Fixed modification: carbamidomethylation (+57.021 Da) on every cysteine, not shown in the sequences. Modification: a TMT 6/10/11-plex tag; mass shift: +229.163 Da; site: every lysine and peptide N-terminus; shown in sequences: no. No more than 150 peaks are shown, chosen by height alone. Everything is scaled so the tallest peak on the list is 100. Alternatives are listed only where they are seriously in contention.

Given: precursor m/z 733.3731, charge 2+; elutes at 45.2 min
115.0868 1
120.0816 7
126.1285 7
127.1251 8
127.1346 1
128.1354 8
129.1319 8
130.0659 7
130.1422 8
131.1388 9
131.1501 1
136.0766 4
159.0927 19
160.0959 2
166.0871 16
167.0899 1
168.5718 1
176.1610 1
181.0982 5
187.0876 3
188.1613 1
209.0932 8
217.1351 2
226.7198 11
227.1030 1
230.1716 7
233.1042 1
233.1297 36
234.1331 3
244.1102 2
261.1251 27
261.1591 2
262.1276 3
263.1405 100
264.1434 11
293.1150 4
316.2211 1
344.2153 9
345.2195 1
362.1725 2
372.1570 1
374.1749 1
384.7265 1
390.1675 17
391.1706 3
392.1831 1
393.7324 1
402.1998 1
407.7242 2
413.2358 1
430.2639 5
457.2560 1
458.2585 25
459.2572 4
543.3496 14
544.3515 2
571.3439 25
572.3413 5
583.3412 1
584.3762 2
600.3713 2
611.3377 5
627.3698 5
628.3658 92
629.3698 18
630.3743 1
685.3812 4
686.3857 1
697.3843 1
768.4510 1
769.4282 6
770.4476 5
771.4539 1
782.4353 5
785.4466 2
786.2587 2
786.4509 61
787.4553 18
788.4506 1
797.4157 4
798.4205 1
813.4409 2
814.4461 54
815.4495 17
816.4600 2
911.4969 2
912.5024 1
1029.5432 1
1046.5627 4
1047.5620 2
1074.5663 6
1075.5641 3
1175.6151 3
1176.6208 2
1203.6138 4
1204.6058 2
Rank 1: NNLGWPYEPF (90%)
Modifications: only the fixed ones
Formula: C68[13C]4H97N14[15N]O18
Monoisotopic mass: 1464.7241 Da
Intensity explained: 90%
Backbone bonds with an ion: 9 of 9
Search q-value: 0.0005
Neutral mass: 1464.732 Da
Cleavage: one end was not made by the enzyme
Order not shown by the fragments: none
Peak labels: 120.08 [F immonium] | 126.13 [tag reporter] | 127.13 [tag reporter] | 127.13 [tag reporter] | 128.14 [tag reporter] | 129.13 [tag reporter] | 130.14 [tag reporter] | 131.14 [tag reporter] | 131.15 [tag reporter] | 136.08 [Y immonium] | 159.09 [W immonium] | 160.10 [W immonium isotope] | 166.09 [y1] | 167.09 [y1 isotope] | 209.09 [int EP-H2O] | 227.10 [int EP] | 230.17 [whole tag] | 233.13 [int PY-CO] | 234.13 [int PY-CO isotope] | 244.11 [int GW] | 261.13 [int PY] | 262.13 [int PY isotope] | 263.14 [y2] | 264.14 [y2 isotope] | 293.12 [int YE] | 316.22 [a1] | 344.22 [b1] | 345.22 [b1 isotope] | 372.16 [int PYE-H2O] | 374.17 [y3-H2O] | 390.17 [int PYE] | 391.17 [int PYE isotope] | 392.18 [y3] | 430.26 [a2] | 458.26 [b2] | 459.26 [b2 isotope] | 543.35 [a3] | 544.35 [a3 isotope] | 571.34 [b3] | 572.34 [b3 isotope] | 600.37 [a4] | 611.34 [b4-NH3] | 628.37 [b4] | 629.37 [b4 isotope] | 630.37 [b4 2nd isotope] | 786.45 [a5] | 787.46 [a5 isotope] | 788.45 [a5 2nd isotope] | 797.42 [b5-NH3] | 798.42 [b5-NH3 isotope] | 814.45 [b5] | 815.45 [b5 isotope] | 816.46 [b5 2nd isotope] | 911.50 [b6] | 912.50 [b6 isotope] | 1046.56 [a7] | 1047.56 [a7 isotope] | 1074.57 [b7] | 1075.56 [b7 isotope] | 1175.62 [a8] | 1176.62 [a8 isotope] | 1203.61 [b8] | 1204.61 [b8 isotope]

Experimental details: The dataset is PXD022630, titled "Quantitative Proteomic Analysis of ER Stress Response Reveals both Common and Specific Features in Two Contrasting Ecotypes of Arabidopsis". Sample species: Arabidopsis thaliana. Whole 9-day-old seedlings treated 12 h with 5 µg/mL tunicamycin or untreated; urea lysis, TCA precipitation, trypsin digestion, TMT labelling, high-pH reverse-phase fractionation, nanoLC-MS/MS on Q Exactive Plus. Sample details: material: whole seedlings. The enzyme used for digestion was trypsin. The fragmentation method was HCD.